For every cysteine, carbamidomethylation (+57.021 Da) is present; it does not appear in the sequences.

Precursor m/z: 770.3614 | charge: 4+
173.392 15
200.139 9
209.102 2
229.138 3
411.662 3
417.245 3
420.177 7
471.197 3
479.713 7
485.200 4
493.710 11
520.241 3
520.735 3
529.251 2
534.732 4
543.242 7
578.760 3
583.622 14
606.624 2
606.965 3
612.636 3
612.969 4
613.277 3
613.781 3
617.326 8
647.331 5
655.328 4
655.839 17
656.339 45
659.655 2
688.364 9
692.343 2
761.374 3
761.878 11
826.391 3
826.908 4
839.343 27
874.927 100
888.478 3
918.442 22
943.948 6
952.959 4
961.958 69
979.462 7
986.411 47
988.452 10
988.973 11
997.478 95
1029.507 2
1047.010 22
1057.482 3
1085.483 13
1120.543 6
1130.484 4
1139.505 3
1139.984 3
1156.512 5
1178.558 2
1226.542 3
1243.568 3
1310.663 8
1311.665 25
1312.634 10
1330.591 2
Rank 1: AHSWNQDFVASSPEGERYESIAAEIER
Probability: 99%
Molecular formula: C133H196N38O47; Calculated mass: 3077.4115 Da; Mass error: +1.6 ppm; Protein match: Phospho-2-dehydro-3-deoxyheptonate aldolase (aroH1, A0A0D8FY20); Protein positions: 182-208; Observed mass: 3077.416 Da
Assigned peaks:
874.93  y15++
997.48  y18++
961.96  y17++
986.41  b8
839.34  b7
1047.01  y19++
918.44  y16++
583.62  y15+++
1085.48  b9
493.71  b8++
761.88  y13++
988.97  y18-NH3++
688.36  y6
617.33  y5
543.24  b9++
420.18  b7++
1120.54  y20++
1156.51  b10
612.97  y16+++ isotope
1130.48  b20-H2O++
534.73  b9-NH3++
952.96  y17-H2O++
485.20  b8-NH3++
1139.51  b20++
613.78  b11-H2O++ isotope
578.76  b10++
826.39  y14++
888.48  y8
613.28  b11-H2O++
411.66  b7-NH3++
612.64  y16+++
1057.48  a9
417.25  y3
1330.59  b12
209.10  b2

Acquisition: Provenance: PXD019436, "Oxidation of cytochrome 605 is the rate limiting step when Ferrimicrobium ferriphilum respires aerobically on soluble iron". The sample originates from Ferrimicrobium acidiphilum DSM 19497. Recorded for this sample: run type: fraction series; strain: DSM 19497; material: cells; fraction: basic reverse phase fraction 07. The sample was digested using trypsin. Peptides were fragmented with HCD and the spectra were recorded on Orbitrap Fusion.